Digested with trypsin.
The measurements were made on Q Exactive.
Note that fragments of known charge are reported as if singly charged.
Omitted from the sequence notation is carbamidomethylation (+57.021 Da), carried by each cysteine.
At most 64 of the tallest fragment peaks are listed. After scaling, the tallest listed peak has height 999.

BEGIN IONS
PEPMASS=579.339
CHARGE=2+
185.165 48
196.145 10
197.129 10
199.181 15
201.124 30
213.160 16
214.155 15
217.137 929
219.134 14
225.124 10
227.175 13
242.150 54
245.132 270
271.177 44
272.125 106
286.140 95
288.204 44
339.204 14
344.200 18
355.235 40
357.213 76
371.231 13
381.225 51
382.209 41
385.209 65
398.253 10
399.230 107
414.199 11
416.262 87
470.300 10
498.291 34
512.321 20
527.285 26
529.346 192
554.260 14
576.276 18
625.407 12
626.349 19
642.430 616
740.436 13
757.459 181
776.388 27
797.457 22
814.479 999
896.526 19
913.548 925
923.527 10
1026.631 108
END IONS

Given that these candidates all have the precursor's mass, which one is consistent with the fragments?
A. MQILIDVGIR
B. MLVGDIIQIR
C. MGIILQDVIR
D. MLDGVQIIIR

Option B: MLVGDIIQIR. Matched b and y ions by option: 2 for A, 10 for B, 2 for C and 5 for D.

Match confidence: high, 99%
Peaks accounted for: 185.17 -> internal-LV-CO, 199.18 -> internal-II-CO, 213.16 -> internal-LV, 214.16 -> internal-IQ-CO, 217.14 -> a2, 227.18 -> internal-II, 242.15 -> internal-IQ, 245.13 -> b2, 271.18 -> y2-NH3, 272.13 -> internal-VGD, 286.14 -> internal-GDI, 288.20 -> y2, 344.20 -> b3, 355.24 -> internal-IIQ, 385.21 -> internal-LVGD, 398.25 -> y3-H2O, 416.26 -> y3, 512.32 -> y4-NH3, 529.35 -> y4, 625.41 -> y5-NH3, 642.43 -> y5, 740.44 -> y6-NH3, 757.46 -> y6, 797.46 -> y7-NH3, 814.48 -> y7, 896.53 -> y8-NH3, 913.55 -> y8, 1026.63 -> y9